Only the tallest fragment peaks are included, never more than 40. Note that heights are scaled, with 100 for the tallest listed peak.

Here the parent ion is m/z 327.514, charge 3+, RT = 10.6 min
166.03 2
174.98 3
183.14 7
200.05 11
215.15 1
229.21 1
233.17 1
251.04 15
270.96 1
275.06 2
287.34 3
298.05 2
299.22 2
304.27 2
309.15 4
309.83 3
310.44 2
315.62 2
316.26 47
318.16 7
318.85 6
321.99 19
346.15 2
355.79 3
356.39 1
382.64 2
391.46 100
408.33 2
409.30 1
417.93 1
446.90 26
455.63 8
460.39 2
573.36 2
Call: AQAHINAGAK
Posterior probability: 0.99
Mods: none
Backbone bonds with an ion: 4 of 9
Precursor neutral mass: 979.520 Da
Assignments: 287.34 (y6^2+), 355.79 (y7^2+), 391.46 (y8^2+), 200.05 (b2), 318.16 (b6^2+), 446.90 (y9-NH3^2+), 183.14 (b2-NH3), 309.15 (b6-H2O^2+)

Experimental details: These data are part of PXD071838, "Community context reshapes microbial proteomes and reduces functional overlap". Seven gut bacterial species were grown in YCFA medium with wheat straw fiber or fructose as single cultures, pairwise cultures and four-member consortia to test how community partners reshape each species' proteome. Cell pellets and culture supernatants were profiled by GeLC-MS/MS or fractionated shotgun proteomics. The digest was prepared with trypsin. The technique used to fragment the peptides was CID. MS2 resolution: low (0.5 m/z tolerance).